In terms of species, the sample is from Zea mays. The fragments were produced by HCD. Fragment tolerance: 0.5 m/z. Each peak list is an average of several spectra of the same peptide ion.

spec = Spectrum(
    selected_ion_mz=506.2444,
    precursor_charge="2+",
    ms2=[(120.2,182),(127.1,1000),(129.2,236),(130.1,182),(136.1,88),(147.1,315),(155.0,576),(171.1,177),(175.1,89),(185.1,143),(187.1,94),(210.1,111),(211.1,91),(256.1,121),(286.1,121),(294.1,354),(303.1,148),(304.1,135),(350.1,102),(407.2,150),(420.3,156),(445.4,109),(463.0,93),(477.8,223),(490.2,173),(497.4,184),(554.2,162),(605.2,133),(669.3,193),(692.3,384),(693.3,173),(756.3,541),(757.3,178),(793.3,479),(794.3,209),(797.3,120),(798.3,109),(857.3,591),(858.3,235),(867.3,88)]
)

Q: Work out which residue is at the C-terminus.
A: Lysine [K].

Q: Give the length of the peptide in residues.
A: It contains 9 residues.

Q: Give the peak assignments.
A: 147.1 -> y1 +K; 294.1 -> y2 +F; 407.2 -> y3 +L; 554.2 -> y4 +M[+15.9949]; 669.3 -> y5 +D; 756.3 -> y6 +S; 857.3 -> y7 +T; 477.8 -> y8++ +P; 155.0 -> b2 +GP; 256.1 -> b3 +T; 605.2 -> b6 +SDM[+15.9949]; 127.1 -> a2; 497.4 -> parent-H2O++; 757.3 -> y6 M+1; 858.3 -> y7 M+1

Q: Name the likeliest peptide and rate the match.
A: GPTSDM[+15.9949]LFK (99%)

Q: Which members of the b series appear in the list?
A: b2, b3 and b6.

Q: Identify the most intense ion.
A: m/z 127.1 is due to a2, that is, the first 2 residues (GP), charge 1+, minus CO.

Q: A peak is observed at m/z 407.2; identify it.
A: m/z 407.2, ion y3, the last 3 residues (LFK), charge 1+.

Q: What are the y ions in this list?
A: y1, y2, y3, y4, y5, y6, y7 and y8.